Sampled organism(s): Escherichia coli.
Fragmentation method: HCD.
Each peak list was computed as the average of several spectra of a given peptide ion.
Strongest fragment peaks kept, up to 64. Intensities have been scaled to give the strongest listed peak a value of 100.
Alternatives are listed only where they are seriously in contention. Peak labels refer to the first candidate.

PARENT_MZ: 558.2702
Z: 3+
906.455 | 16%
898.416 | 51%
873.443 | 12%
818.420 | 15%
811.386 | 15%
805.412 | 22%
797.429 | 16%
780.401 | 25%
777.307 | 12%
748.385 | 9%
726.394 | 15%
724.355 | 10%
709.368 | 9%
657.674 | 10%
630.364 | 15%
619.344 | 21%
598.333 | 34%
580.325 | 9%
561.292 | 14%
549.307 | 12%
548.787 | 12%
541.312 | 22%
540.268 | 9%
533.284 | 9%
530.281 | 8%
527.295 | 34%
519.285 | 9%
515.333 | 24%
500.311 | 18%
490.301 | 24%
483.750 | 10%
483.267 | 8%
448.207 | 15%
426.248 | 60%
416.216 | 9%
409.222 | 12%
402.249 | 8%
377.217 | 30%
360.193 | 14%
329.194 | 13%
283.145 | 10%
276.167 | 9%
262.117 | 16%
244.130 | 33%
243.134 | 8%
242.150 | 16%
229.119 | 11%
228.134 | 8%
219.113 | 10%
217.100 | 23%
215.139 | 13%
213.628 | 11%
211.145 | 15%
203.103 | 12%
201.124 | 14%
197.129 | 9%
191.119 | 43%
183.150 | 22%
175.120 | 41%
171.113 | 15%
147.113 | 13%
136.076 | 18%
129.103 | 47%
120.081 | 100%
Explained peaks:
175.12  y1 +R
329.19  y3 +PG
426.25  y4 +P
213.63  y4++
527.30  y5 +T
598.33  y6 +A
726.39  y7 +Q
797.43  y8 +A
777.31  b7
409.22  y4-NH3
580.33  y6-H2O
709.37  y7-NH3
780.40  y8-NH3
Shortlist:
1. MSDNDTIVAQATPPGR - firm
Modifications: none
Elemental formula: C68H113N21O26S
Cleavages seen: 8 of 15
Taxon: Escherichia coli
Order not fixed by the main ion series: M1-I7, P14-G15